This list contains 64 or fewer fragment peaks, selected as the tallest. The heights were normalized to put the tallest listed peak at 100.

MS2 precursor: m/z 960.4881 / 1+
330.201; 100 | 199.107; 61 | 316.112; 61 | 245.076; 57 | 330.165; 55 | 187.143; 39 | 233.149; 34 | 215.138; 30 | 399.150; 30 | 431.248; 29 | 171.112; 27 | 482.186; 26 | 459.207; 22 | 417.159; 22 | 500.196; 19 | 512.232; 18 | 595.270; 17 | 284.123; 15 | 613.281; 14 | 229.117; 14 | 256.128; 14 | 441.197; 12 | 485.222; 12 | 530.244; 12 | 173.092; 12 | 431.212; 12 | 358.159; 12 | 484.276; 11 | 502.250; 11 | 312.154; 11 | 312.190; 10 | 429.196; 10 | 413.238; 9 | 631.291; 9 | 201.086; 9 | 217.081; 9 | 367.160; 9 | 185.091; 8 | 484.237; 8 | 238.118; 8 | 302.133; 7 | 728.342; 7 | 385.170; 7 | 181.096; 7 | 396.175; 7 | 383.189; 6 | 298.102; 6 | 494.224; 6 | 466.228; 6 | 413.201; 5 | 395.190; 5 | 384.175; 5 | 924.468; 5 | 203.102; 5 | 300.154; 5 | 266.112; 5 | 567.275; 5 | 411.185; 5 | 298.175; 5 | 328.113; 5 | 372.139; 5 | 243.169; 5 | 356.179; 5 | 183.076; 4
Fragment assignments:
187.143,a2
215.138,b2
233.149,y2
284.123,int(EAT-H2O)
298.102,int(DEA-H2O)
300.154,int(TPT)
302.133,int(EAT)
312.190,y3-H2O
316.112,int(DEA)
330.165,b3
330.201,y3
358.159,int(LDE)
413.238,y4-H2O
417.159,int(DEAT)
429.196,int(LDEA)
431.212,a4
431.248,y4
441.197,b4-H2O
459.207,b4
484.276,y5-H2O
502.250,a5
512.232,b5-H2O
530.244,b5
613.281,b6-H2O
631.291,b6
728.342,b7
Putative IDs:
1) TLDEATPTL (prob. 0.99)
Formula: C41H69N9O17 | Cleavages seen: 6 of 8 | Observed mass: 959.481 Da | Residues the ladder does not order: T1-L2, T8-L9

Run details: PMA-differentiated THP-1 cells infected with BCG-GFP; lysis, immunoprecipitation with W6/32 (HLA class I), acid elution, RP-HPLC cleanup into two pooled fractions (odd/even); nanoLC-MS/MS on Orbitrap Fusion Lumos, HCD, searched with no enzyme specificity. Sample conditions: organism: Homo sapiens infected with Mycobacterium bovis BCG; strain: THP-1; material: macrophage-like cells (PMA-differentiated); treatment: infection with BCG-GFP; extract: HLA class I-bound peptides (W6/32 immunoprecipitation); fraction: pooled odd HPLC fractions. No enzymatic digestion preceded the measurement of these peptides. The data come from Orbitrap Fusion Lumos.